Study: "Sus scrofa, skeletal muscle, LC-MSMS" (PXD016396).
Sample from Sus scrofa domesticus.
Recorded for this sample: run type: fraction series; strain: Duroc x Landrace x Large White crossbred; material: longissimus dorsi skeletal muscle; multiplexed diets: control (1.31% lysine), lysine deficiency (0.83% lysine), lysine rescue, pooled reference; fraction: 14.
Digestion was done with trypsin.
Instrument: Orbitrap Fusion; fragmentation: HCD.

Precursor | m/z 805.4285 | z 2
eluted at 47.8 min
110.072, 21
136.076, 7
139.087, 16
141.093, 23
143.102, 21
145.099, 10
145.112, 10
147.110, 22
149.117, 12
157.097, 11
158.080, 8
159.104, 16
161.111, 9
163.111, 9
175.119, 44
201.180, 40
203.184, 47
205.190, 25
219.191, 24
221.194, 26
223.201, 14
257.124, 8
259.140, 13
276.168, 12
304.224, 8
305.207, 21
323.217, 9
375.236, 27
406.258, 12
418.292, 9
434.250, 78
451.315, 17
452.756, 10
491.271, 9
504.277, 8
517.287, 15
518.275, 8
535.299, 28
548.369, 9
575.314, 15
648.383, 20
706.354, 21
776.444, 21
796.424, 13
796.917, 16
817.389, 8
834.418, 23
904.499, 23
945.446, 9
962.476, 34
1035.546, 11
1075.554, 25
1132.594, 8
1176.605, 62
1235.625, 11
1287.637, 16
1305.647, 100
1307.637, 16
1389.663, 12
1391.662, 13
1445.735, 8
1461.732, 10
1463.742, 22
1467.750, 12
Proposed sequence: (+304.21)-ETLQQMAEVTR - 99%
PTMs: an iTRAQ 8-plex tag on the N-terminus
Mass error: -1.5 ppm
Observed mass: 1608.842 Da
Residues whose order the peaks leave open: none
Assigned peaks:
| m/z | ion |
|---|---|
| 175.119 | y1 +R |
| 276.168 | y2 +T |
| 375.236 | y3 +V |
| 504.277 | y4 +E |
| 575.314 | y5 +A |
| 706.354 | y6 +M |
| 834.418 | y7 +Q |
| 962.476 | y8 +Q |
| 1075.554 | y9 +L |
| 1176.605 | y10 +T |
| 434.250 | b1 +(+304.21)-E |
| 535.299 | b2 +T |
| 648.383 | b3 +L |
| 776.444 | b4 +Q |
| 904.499 | b5 +Q |
| 1035.546 | b6 +M |
| 1235.625 | b8 +AE |
| 259.140 | y2-NH3 |
| 817.389 | y7-NH3 |
| 945.446 | y8-NH3 |
| 517.287 | b2-H2O |
| 406.258 | a1 |
| 796.424 | precursor-H2O(2+) |
| 796.917 | precursor-NH3(2+) |
| 257.124 | internal QQ |